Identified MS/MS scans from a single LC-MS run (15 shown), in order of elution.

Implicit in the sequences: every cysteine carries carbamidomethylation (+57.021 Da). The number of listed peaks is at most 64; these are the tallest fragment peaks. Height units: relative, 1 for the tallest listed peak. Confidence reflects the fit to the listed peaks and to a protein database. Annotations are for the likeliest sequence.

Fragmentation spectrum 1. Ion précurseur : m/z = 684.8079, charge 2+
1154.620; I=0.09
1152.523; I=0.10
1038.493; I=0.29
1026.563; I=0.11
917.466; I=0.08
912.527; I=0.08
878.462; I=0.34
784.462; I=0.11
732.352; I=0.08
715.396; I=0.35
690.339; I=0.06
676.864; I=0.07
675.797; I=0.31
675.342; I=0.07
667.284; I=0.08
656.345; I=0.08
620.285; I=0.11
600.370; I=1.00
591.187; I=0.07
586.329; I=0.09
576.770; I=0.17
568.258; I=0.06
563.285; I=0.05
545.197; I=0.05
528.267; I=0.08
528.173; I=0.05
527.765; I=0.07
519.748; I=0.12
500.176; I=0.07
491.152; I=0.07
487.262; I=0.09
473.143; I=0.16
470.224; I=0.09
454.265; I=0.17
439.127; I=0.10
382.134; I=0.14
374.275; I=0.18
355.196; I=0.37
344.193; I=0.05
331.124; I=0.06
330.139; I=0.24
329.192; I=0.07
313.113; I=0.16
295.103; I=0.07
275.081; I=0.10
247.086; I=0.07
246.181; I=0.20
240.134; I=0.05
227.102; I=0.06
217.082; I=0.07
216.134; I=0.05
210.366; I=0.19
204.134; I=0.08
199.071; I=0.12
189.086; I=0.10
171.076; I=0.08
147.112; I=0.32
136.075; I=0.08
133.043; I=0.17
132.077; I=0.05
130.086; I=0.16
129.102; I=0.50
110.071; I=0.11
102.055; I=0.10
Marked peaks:
147.112	y1 +K
246.181	y2 +V
374.275	y3 +K
600.370	y5 +PE
715.396	y6 +D
878.462	y7 +Y
1038.493	y8 +C
519.748	y8++
1152.523	y9 +N
576.770	y9++
620.285	y10++ +S
217.082	b2 +ES
331.124	b3 +N
491.152	b4 +C
129.102	y1-H2O
130.086	y1-NH3
568.258	y9-NH3++
199.071	b2-H2O
313.113	b3-H2O
473.143	b4-H2O
102.055	a1
189.086	a2
675.797	prec-H2O++
227.102	internal PE
247.086	internal NC-CO
275.081	internal NC
355.196	internal PEK
439.127	internal CYD
454.265	internal PEKV
470.224	internal DPEK
133.043	immonium C(cam)
136.075	immonium Y
Rank 1: ESNCYDPEKVK
Confidence: firm, 99%
Lower-ranked matches: none found
Modifications: only the fixed ones
Precursor error: -1.1 ppm
Likely interfering peptide: SKQNQVVVGTPGR [z=2] - b2 216.134, y3 329.192, b3 344.193, y5 487.262, y6 586.329, y8 784.462, y9 912.527, y10 1026.563, y11 1154.620

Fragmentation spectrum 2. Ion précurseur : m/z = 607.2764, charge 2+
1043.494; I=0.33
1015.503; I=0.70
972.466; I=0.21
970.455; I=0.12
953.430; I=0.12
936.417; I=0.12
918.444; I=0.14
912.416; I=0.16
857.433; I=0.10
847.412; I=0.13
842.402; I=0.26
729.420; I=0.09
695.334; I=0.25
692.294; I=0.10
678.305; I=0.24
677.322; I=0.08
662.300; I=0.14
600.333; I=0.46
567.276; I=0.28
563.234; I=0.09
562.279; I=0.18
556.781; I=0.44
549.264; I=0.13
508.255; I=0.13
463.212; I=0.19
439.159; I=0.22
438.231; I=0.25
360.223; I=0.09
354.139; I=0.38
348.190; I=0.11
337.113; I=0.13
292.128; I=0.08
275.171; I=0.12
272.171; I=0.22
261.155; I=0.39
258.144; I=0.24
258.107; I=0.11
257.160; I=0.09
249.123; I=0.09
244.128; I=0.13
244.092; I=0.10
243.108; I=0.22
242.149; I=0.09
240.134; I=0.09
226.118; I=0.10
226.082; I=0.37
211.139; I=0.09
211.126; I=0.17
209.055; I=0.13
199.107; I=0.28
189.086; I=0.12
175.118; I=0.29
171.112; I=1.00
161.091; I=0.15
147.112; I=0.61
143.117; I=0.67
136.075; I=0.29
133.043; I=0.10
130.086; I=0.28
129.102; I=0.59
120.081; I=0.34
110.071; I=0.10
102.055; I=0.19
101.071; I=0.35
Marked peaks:
147.112	y1 +K
275.171	y2 +Q
438.231	y3 +Y
567.276	y4 +E
695.334	y5 +Q
842.402	y6 +F
970.455	y7 +Q
244.092	b2 +EN
129.102	y1-H2O
130.086	y1-NH3
257.160	y2-H2O
258.144	y2-NH3
549.264	y4-H2O
677.322	y5-H2O
678.305	y5-NH3
953.430	y7-NH3
226.082	b2-H2O
354.139	b3-H2O
102.055	a1
101.071	immonium Q
120.081	immonium F
136.075	immonium Y
Rank 1: ENQFQEYQK
Confidence: firm, 99%
Lower-ranked matches: none found
Modifications: none
Precursor error: -2.4 ppm

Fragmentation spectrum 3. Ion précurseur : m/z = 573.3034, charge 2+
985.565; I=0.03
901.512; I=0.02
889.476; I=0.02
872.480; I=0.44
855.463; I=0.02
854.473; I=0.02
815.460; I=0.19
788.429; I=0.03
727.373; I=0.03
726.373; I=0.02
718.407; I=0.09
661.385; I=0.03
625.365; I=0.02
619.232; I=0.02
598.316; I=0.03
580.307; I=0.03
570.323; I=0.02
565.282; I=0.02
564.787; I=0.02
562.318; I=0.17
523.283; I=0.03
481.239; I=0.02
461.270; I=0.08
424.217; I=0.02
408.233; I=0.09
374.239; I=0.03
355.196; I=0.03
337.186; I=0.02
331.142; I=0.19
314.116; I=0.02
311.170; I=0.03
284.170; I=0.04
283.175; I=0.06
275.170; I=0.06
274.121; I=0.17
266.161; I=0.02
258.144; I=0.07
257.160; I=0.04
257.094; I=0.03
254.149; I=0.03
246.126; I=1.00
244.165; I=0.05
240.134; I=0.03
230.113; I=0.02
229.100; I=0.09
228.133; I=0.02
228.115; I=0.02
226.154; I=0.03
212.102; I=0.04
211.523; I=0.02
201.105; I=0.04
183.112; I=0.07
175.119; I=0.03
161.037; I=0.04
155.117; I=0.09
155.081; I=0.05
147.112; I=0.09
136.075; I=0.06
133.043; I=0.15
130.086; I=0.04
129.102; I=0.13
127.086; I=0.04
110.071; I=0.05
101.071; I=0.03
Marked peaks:
147.112	y1 +K
275.170	y2 +Q
374.239	y3 +V
461.270	y4 +S
562.318	y5 +T
661.385	y6 +V
718.407	y7 +G
815.460	y8 +P
408.233	y8++
872.480	y9 +G
985.565	y10 +L
274.121	b2 +CL
331.142	b3 +G
129.102	y1-H2O
130.086	y1-NH3
257.160	y2-H2O
258.144	y2-NH3
854.473	y9-H2O
133.043	a1
246.126	a2
564.787	prec-NH3++
127.086	internal GP-CO
155.081	internal GP
212.102	internal GPG
228.133	internal VQ
254.149	internal PGV
311.170	internal GPGV
355.196	internal PGVT
101.071	immonium Q
Rank 1: CLGPGVTSVQK
Confidence: firm, 99%
Lower-ranked matches: none found
Modifications: only the fixed ones
Precursor error: +1.0 ppm

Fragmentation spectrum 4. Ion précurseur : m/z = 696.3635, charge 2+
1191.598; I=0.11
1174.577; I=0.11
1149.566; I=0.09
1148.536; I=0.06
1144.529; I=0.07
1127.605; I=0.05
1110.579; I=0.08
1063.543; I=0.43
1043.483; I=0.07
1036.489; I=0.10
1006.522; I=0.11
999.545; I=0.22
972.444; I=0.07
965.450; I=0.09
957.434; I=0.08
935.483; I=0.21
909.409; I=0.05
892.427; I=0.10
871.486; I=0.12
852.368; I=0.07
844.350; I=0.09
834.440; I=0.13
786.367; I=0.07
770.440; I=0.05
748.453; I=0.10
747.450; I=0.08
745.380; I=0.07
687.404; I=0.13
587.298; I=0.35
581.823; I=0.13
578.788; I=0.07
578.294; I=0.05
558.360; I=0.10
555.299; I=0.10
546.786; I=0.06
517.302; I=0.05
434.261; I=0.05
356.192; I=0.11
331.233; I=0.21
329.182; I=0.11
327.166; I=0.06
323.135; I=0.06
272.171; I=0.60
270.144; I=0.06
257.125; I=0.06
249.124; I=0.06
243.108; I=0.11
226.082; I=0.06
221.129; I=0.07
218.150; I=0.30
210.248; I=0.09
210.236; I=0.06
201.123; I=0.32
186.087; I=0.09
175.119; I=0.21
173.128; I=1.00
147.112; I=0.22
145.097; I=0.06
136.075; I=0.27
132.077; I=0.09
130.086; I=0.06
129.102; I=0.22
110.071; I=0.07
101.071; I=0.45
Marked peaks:
147.112	y1 +K
218.150	y2 +A
331.233	y3 +L
558.360	y5 +NI
687.404	y6 +E
834.440	y7 +M(+15.99)
935.483	y8 +T
1006.522	y9 +A
1063.543	y10 +G
1191.598	y11 +Q
201.123	b2 +SI
329.182	b3 +Q
1174.577	b11
129.102	y1-H2O
130.086	y1-NH3
770.440	y7-CH4SO
871.486	y8-CH4SO
999.545	y10-CH4SO
1127.605	y11-CH4SO
587.298	y11-H2O++
1043.483	b10-H2O
1110.579	b11-CH4SO
173.128	a2
186.087	internal QG
257.125	internal QGA
101.071	immonium Q
Rank 1: SIQGATM(+15.99)ENILAK
Confidence: firm, 99%
Lower-ranked matches: none found
Modifications: oxidation on M7
Precursor error: -0.1 ppm

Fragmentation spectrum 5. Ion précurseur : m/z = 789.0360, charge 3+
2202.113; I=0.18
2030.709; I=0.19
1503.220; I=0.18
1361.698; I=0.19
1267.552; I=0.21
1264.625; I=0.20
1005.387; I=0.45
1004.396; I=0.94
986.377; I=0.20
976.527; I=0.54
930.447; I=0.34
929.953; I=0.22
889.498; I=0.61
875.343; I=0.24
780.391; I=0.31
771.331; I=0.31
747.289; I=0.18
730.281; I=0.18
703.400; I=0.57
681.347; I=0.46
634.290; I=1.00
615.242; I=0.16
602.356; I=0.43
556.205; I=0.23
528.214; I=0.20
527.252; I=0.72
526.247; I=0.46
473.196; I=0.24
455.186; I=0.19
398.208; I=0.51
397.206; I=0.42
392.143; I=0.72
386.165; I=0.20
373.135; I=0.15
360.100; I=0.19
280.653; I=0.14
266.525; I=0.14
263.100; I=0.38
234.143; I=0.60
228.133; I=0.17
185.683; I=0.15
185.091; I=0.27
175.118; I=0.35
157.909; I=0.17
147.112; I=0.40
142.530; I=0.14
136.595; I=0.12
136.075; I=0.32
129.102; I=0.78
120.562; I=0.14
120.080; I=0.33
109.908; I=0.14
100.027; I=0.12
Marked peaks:
175.118	y1 +R
602.356	y5
703.400	y6 +T
889.498	y8 +VS
976.527	y9 +S
1264.625	y12 +SSN
1361.698	y13 +P
681.347	y13++
747.289	b6
875.343	b8 +GA
1004.396	b9 +E
615.242	b5-NH3
730.281	b6-NH3
986.377	b9-H2O
386.165	internal PSSN
473.196	internal PSSNS
Rank 1: MKDEQDGAEPSSNSVSTSNLLR
Confidence: good, 90%
Lower-ranked matches: none found
Modifications: none
Precursor error: -0.1 ppm

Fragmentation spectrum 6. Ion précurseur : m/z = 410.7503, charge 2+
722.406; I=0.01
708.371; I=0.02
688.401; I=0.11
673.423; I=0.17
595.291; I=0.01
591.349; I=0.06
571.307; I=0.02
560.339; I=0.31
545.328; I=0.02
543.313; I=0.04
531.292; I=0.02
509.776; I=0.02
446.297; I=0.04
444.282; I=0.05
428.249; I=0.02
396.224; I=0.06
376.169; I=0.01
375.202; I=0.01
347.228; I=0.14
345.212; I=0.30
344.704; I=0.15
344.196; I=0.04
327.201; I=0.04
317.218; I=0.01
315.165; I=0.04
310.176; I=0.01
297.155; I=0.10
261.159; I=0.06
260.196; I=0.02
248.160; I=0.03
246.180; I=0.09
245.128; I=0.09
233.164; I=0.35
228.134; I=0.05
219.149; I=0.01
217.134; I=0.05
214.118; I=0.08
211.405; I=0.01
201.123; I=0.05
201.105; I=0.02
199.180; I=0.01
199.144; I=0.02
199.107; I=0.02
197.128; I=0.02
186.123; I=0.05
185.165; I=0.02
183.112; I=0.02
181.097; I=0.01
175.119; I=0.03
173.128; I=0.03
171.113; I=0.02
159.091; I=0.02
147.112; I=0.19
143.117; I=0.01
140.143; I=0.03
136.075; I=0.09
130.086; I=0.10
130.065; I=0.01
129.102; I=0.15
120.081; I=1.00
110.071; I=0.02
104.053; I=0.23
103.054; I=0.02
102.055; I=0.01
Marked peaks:
147.112	y1 +K
246.180	y2 +V
347.228	y3 +T
446.297	y4 +V
560.339	y5 +N
673.423	y6 +L
261.159	b2 +FL
375.202	b3 +N
129.102	y1-H2O
130.086	y1-NH3
543.313	y5-NH3
233.164	a2
173.128	internal VT-CO
183.112	internal VT-H2O
186.123	internal NV-CO
201.123	internal VT
214.118	internal NV
228.134	internal LN
297.155	internal NVT-H2O
315.165	internal NVT
327.201	internal LNV
428.249	internal LNVT
120.081	immonium F
Rank 1: FLNVTVK
Confidence: firm, 98%
Lower-ranked matches: none found
Modifications: none
Precursor error: +0.7 ppm
Likely interfering peptide: MPFVPTK [z=2] - y2 248.160, y3 345.212, b3 376.169, y4 444.282, y5 591.349, y6 688.401

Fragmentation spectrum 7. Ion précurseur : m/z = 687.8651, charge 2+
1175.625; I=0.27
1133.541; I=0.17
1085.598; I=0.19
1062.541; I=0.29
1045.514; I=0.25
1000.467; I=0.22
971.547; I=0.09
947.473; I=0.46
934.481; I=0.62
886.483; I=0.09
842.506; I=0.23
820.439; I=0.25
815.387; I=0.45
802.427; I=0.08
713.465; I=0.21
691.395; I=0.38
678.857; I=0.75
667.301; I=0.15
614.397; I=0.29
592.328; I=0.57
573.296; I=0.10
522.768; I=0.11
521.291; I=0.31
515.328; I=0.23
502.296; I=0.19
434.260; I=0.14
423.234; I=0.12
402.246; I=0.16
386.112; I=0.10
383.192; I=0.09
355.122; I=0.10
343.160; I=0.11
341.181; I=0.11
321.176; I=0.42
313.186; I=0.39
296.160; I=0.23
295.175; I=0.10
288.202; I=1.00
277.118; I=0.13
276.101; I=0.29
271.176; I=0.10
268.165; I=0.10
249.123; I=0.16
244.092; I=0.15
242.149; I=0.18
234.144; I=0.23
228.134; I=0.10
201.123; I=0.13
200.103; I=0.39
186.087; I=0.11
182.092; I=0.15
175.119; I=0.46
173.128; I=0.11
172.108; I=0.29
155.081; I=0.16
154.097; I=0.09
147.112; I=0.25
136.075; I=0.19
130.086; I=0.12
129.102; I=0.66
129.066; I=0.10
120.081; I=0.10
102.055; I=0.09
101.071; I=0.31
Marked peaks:
147.112	y1 +K
234.144	y2 +S
321.176	y3 +S
434.260	y4 +L
521.291	y5 +S
592.328	y6 +A
691.395	y7 +V
820.439	y8 +E
934.481	y9 +N
1062.541	y10 +Q
1175.625	y11 +L
200.103	b2 +QA
313.186	b3 +L
129.102	y1-H2O
130.086	y1-NH3
802.427	y8-H2O
1045.514	y10-NH3
522.768	y10-H2O++
182.092	b2-H2O
295.175	b3-H2O
296.160	b3-NH3
423.234	b4-H2O
667.301	b6-NH3
101.071	a1
172.108	a2
678.857	prec-H2O++
173.128	internal SL-CO
201.123	internal SL
242.149	internal LQ
244.092	internal NE
343.160	internal NEV
102.055	immonium E
Rank 1: QALQNEVASLSSK
Confidence: firm, 99%
Lower-ranked matches: none found
Modifications: none
Precursor error: +0.4 ppm

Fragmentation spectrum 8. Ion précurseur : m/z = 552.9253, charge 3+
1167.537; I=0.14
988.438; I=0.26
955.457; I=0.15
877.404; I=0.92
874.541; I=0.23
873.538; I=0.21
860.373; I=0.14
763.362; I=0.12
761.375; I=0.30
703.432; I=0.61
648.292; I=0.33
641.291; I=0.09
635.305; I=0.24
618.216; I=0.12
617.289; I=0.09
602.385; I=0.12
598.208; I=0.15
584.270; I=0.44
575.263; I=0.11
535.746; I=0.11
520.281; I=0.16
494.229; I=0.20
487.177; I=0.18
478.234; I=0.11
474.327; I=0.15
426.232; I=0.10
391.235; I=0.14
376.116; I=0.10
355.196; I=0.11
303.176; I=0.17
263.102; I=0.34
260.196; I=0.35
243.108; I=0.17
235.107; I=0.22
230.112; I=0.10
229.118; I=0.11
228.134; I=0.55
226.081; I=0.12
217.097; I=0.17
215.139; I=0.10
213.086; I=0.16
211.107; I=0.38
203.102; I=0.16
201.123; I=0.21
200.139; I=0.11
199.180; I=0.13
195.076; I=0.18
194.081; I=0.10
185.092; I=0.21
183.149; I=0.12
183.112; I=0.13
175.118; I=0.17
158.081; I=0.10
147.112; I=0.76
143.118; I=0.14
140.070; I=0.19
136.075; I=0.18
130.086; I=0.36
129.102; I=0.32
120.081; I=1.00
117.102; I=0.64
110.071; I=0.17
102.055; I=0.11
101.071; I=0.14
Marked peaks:
175.118	y1 +R
303.176	y2 +Q
648.292	y5 +SEE
761.375	y6 +L
955.457	y8 +GH
478.234	y8++
535.746	y9++ +D
1167.537	y10 +P
584.270	y10++
641.291	y11++ +N
263.102	b2 +FD
575.263	y10-H2O++
235.107	a2
101.071	immonium Q
102.055	immonium E
110.071	immonium H
120.081	immonium F
Rank 1: FDLNPDGHLSEEQR
Confidence: firm, 99%
Lower-ranked matches: none found
Modifications: none
Precursor error: +0.1 ppm

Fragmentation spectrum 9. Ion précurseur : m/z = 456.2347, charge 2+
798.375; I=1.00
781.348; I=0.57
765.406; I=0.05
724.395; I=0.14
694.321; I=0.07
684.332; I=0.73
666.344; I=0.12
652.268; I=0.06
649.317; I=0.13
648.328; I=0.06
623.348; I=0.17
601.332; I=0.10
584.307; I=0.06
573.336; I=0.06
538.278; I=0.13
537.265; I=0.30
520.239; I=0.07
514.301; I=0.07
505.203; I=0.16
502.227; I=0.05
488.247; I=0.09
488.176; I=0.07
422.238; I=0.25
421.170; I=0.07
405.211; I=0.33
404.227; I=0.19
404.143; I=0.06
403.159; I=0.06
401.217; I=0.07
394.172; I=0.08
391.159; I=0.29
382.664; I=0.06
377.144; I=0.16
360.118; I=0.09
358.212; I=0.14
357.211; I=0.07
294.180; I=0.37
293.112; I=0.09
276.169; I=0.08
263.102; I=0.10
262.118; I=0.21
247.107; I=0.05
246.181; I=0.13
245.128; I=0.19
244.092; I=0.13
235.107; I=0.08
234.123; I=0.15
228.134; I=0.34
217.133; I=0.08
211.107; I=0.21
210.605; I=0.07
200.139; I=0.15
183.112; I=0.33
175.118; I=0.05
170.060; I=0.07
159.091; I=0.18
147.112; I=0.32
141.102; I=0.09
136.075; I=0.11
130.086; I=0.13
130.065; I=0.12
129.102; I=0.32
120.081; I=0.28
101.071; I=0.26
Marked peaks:
147.112	y1 +K
294.180	y2 +F
422.238	y3 +Q
537.265	y4 +D
684.332	y5 +F
798.375	y6 +N
228.134	b2 +IN
129.102	y1-H2O
130.086	y1-NH3
276.169	y2-H2O
404.227	y3-H2O
405.211	y3-NH3
520.239	y4-NH3
781.348	y6-NH3
211.107	b2-NH3
200.139	a2
234.123	internal NF-CO
235.107	internal FD-CO
244.092	internal DQ
262.118	internal NF
263.102	internal FD
377.144	internal NFD
391.159	internal FDQ
505.203	internal NFDQ
101.071	immonium Q
120.081	immonium F
Rank 1: INFDQFK
Confidence: firm, 99%
Lower-ranked matches: none found
Modifications: none
Precursor error: -0.0 ppm
Likely interfering peptide: DKPFIVQYEVK [z=3] - y2 246.181, b4 488.247, b5 601.332, y5 666.344, y6 765.406

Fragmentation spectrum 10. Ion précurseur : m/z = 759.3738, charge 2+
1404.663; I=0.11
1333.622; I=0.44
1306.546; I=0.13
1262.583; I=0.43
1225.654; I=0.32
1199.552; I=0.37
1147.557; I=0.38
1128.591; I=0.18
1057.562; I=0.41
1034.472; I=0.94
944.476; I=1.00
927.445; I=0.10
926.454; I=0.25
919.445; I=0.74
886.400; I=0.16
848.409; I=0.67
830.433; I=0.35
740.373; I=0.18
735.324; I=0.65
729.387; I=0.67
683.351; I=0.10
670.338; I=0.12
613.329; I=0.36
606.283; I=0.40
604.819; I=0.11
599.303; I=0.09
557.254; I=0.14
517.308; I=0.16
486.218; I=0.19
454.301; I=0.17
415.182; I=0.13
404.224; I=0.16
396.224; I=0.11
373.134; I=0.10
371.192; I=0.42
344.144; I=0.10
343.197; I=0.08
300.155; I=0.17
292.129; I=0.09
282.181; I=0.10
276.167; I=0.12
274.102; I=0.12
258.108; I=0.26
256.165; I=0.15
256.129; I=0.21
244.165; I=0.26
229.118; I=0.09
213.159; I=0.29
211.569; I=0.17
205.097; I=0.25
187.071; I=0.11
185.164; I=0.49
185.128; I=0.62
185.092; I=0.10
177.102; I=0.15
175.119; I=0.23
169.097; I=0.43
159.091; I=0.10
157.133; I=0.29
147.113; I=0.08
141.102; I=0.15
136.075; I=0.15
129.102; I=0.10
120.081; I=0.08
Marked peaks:
175.119	y1 +R
276.167	y2 +T
404.224	y3 +Q
606.283	y5 +SD
735.324	y6 +E
848.409	y7 +L
919.445	y8 +A
1034.472	y9 +D
1147.557	y10 +L
1262.583	y11 +D
1333.622	y12 +A
1404.663	y13 +A
185.128	b2 +IA
256.165	b3 +A
371.192	b4 +D
599.303	b6 +LD
670.338	b7 +A
157.133	a2
343.197	a4
187.071	internal AD
229.118	internal DL
258.108	internal AAD
300.155	internal ADL
344.144	internal DLD
415.182	internal ADLD
Rank 1: IAADLDALESDQTR
Confidence: firm, 99%
Lower-ranked matches: none found
Modifications: none
Precursor error: -2.5 ppm
Likely interfering peptide: GFSPAINTPDQITR [z=2] - b2 205.097, b3 292.129, y4 517.308, y6 729.387, y7 830.433, y8 944.476, y9 1057.562, y10 1128.591, y11 1225.654

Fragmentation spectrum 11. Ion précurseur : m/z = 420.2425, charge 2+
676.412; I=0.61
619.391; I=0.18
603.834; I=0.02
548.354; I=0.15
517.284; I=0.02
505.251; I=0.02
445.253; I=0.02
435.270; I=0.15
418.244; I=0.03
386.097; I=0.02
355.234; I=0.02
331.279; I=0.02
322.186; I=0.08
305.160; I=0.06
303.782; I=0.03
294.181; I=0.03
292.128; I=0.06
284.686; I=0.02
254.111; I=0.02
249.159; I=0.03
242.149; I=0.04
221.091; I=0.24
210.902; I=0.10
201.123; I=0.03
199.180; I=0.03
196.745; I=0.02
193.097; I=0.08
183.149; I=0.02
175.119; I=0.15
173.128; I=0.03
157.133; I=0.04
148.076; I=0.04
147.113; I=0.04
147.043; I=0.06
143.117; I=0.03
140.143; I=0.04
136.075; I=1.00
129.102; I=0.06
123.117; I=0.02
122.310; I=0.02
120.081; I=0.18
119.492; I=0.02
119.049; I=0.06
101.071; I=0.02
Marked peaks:
175.119	y1 +R
322.186	y2 +F
435.270	y3 +L
548.354	y4 +I
619.391	y5 +A
676.412	y6 +G
221.091	b2 +YG
292.128	b3 +A
305.160	y2-NH3
418.244	y3-NH3
193.097	a2
242.149	internal GAI
355.234	internal GAIL
120.081	immonium F
136.075	immonium Y
Rank 1: YGAILFR
Confidence: firm, 99%
Lower-ranked matches: none found
Modifications: none
Precursor error: +0.4 ppm

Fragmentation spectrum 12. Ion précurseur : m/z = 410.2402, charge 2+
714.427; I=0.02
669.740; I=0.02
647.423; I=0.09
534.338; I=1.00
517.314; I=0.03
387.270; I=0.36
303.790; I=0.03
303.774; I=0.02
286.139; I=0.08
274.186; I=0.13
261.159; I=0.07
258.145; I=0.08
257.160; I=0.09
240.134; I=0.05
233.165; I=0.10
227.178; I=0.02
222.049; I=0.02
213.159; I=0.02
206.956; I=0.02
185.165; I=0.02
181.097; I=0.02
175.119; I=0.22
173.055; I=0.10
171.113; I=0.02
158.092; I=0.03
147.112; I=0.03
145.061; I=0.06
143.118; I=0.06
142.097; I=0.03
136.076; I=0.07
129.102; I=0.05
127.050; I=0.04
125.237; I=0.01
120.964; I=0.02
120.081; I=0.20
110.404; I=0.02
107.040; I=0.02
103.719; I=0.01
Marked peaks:
175.119	y1 +R
274.186	y2 +V
387.270	y3 +L
534.338	y4 +F
647.423	y5 +L
173.055	b2 +DG
286.139	b3 +L
158.092	y1-NH3
257.160	y2-NH3
517.314	y4-NH3
145.061	a2
258.145	a3
143.118	internal GL-CO
171.113	internal GL
185.165	internal LV-CO
213.159	internal LV
233.165	internal LF-CO
261.159	internal LF
120.081	immonium F
Rank 1: DGLFLVR
Confidence: firm, 99%
Lower-ranked matches: none found
Modifications: none
Precursor error: +1.0 ppm

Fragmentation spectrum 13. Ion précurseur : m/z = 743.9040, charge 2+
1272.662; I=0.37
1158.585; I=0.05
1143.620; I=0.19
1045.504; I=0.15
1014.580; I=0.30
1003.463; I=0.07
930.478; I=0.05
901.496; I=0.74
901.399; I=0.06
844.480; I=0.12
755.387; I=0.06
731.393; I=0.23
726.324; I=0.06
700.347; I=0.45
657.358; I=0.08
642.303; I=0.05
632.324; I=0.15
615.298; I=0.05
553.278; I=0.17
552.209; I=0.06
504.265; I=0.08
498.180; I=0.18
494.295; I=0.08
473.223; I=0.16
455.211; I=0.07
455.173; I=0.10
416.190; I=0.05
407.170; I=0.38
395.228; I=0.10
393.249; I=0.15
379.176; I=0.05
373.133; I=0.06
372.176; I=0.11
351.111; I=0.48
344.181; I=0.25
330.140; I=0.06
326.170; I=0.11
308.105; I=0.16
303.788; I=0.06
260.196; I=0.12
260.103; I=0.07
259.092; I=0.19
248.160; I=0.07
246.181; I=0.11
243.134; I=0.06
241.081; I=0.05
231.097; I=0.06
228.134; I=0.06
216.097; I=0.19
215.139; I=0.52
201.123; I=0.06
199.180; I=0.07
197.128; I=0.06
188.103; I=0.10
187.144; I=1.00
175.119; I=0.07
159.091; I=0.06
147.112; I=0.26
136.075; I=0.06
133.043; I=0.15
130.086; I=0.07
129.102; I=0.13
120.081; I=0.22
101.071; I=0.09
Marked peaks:
147.112	y1 +K
260.196	y2 +I
504.265	y4 +ED
632.324	y5 +Q
731.393	y6 +V
844.480	y7 +L
901.496	y8 +G
1014.580	y9 +L
1143.620	y10 +E
1272.662	y11 +E
215.139	b2 +TL
344.181	b3 +E
473.223	b4 +E
129.102	y1-H2O
130.086	y1-NH3
615.298	y5-NH3
197.128	b2-H2O
326.170	b3-H2O
455.211	b4-H2O
187.144	a2
228.134	internal VQ
231.097	internal EE-CO
241.081	internal EE-H2O
243.134	internal LE
259.092	internal EE
372.176	internal LEE
373.133	internal QED
101.071	immonium Q
Rank 1: TLEELGLVQEDIK
Confidence: firm, 99%
Lower-ranked matches: none found
Modifications: none
Precursor error: +0.5 ppm

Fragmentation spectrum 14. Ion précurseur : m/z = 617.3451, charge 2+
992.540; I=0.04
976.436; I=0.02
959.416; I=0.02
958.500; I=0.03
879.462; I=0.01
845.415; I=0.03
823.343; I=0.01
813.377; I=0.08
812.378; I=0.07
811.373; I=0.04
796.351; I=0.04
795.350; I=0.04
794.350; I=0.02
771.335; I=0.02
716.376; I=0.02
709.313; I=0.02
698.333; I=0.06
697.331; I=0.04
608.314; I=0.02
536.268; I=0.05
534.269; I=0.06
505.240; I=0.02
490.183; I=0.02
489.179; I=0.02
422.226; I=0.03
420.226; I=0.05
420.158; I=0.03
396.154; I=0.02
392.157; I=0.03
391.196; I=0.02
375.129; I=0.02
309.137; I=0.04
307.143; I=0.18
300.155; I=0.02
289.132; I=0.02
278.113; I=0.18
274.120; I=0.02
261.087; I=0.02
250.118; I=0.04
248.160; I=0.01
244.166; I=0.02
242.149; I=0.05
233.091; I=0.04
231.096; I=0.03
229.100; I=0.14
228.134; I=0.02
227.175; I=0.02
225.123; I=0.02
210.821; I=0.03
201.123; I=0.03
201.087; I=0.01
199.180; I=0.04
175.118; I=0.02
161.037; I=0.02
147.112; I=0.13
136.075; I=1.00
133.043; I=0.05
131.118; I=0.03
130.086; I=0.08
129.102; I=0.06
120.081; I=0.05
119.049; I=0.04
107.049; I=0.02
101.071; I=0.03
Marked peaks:
147.112	y1 +K
879.462	y7
992.540	y8 +L
242.149	b2 +LQ
129.102	y1-H2O
130.086	y1-NH3
225.123	b2-NH3
391.196	internal LNY
101.071	immonium Q
136.075	immonium Y
Rank 1: LQLNYDNLLK
Confidence: good, 90%
Lower-ranked matches: none found
Modifications: none
Precursor error: -0.7 ppm

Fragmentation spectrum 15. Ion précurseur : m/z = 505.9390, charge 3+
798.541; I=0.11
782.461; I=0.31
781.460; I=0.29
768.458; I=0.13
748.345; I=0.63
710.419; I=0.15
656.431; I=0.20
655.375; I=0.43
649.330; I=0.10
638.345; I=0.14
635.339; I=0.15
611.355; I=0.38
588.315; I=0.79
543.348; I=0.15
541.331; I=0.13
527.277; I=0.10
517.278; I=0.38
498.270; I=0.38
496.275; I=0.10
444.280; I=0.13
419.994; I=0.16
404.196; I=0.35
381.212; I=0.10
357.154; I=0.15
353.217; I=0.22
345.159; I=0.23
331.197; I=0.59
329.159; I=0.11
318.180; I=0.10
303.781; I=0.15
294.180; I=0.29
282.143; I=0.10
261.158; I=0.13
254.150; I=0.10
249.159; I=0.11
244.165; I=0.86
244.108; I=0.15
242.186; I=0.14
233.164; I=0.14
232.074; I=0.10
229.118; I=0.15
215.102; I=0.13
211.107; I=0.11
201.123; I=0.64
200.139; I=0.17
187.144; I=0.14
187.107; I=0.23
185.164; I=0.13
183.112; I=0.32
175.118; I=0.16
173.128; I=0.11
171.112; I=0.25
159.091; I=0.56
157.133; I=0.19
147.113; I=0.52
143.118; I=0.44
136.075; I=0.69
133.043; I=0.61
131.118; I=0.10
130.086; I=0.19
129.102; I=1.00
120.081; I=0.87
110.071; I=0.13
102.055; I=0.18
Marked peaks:
147.113	y1 +K
244.165	y2 +P
404.196	y3 +C
517.278	y4 +L
588.315	y5 +A
748.345	y6 +C
242.186	b2 +LK
541.331	b5 +GLE
655.375	b6 +N
768.458	b7 +L
129.102	y1-H2O
130.086	y1-NH3
638.345	b6-NH3
345.159	internal LCA
102.055	immonium E
133.043	immonium C(cam)
Rank 1: LKGLENLCALCPK
Confidence: firm, 99%
Lower-ranked matches: none found
Modifications: only the fixed ones
Precursor error: +0.2 ppm

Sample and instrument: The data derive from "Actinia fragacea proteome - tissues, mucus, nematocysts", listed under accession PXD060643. The sample was obtained from Actinia fragacea. Conditions of this sample: material: nematocysts; extract: SDT buffer protein extract, trypsin digest. Proteins were cut into peptides with trypsin. The mass spectrometer was Q Exactive HF.